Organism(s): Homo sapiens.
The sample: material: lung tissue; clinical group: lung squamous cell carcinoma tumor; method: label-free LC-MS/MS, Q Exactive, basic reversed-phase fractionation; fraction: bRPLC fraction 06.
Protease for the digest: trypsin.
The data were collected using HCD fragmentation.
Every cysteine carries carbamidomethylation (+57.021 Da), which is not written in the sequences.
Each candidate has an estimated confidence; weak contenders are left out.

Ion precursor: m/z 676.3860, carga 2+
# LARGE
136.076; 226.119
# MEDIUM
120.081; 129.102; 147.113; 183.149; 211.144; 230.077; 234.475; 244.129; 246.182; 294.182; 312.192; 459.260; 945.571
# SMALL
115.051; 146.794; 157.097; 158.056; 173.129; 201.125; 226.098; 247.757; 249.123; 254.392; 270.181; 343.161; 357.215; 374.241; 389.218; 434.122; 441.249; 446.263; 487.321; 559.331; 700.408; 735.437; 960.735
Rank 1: (carb)-SLYPLTFIQVK
Chance of being right: 99%
Modifications: carbamylation on the N-terminus
Calculated monoisotopic mass: 1350.7547 Da
Precursor mass error: +2.0 ppm
Intensity explained: 80%
Cleavages seen: 7 of 10
From protein: Beta-galactosidase (GLB1, P16278)
Residues: 400-410
Interpreted peaks: 120.081: immonium F, 129.102: y1-H2O, 136.076: immonium Y, 147.113: y1, 183.149: internal PL-CO, 211.144: internal PL, 226.119: b2-H2O, 244.129: b2, 246.182: y2, 249.123: internal TF, 294.182: internal PLT-H2O, 312.192: internal PLT, 357.215: y3-NH3, 374.241: y3, 389.218: internal FIQ, 459.260: internal PLTF, 487.321: y4, 700.408: internal PLTFIQ, 735.437: y6, 945.571: y8